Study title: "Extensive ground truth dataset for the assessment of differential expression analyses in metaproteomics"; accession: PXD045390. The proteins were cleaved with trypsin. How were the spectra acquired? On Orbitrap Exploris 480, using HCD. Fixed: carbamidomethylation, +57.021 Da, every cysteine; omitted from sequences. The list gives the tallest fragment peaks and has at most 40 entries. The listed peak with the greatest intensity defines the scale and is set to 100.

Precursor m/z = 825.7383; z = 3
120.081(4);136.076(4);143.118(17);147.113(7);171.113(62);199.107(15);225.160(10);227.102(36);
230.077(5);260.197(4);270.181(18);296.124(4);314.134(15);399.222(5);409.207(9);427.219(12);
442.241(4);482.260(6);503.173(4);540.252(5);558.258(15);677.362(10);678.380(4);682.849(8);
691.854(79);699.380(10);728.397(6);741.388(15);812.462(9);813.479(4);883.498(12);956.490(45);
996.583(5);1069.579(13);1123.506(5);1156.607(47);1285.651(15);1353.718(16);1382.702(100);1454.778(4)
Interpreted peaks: y1 +K at 147.11; y4 +HSA at 442.24; y7 +SAV at 699.38; y8 +L at 812.46; y9 +A at 883.50; y10 +L at 996.58; y13 +PEM at 1353.72; y13^2+ at 677.36; y14 +T at 1454.78; b5 at 503.17; imm. Y at 136.08
Assignment: ASNDDLELYTPEMLALSAVHSAK - highly likely
Calculated mass: 2474.1999 Da | Mass error: -2.8 ppm | Matched intensity: 13% | Backbone bonds with an ion: 9 of 22 | Measured neutral mass: 2474.193 Da | Order not shown by the fragments: A1-D5, L6-Y9, P11-M13, S17-V19, H20-A22
Further peaks fit a co-eluting peptide: AVVPESIMPSYAFLK (2+, m/z 826.44): b2 at 171.11; y2 at 260.20; b3 at 270.18; y6 at 728.40; y8 at 956.49; y9 at 1069.58; y10 at 1156.61; y11 at 1285.65; y12 at 1382.70